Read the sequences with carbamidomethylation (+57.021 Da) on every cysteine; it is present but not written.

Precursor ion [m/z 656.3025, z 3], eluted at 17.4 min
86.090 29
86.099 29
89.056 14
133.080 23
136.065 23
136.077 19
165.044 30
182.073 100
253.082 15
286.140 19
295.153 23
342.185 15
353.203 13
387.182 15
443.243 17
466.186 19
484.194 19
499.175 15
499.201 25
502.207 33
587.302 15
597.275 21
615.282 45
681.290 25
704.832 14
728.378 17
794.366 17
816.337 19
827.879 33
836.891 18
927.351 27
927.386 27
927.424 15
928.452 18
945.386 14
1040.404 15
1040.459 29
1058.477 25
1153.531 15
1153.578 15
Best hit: LGDTDLIAEVEHDYTIY (very high, 99%)
Formula: C88H131N19O32
Monoisotopic mass: 1965.9208 Da
Matched intensity: 40%
Cleavages seen: 9 of 16
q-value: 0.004
Protein match: Urease subunit beta (ureB, P69996)
Position in protein: 23-39
Cleavage: one end was not made by the enzyme
What each peak is: 86.10 [imm(L/I)], 136.08 [imm(Y)], 286.14 [b3], 295.15 [y2], 387.18 [b4], 443.24 [int(TDLI)], 484.19 [b5-H2O], 502.21 [b5], 587.30 [a6], 597.28 [b6-H2O], 615.28 [b6], 704.83 [b13++], 728.38 [b7], 827.88 [b15-H2O++], 836.89 [b15++], 927.42 [y16++], 928.45 [b9]

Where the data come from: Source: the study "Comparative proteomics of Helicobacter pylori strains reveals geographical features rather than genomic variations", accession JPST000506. The protein sample was treated with trypsin for digestion.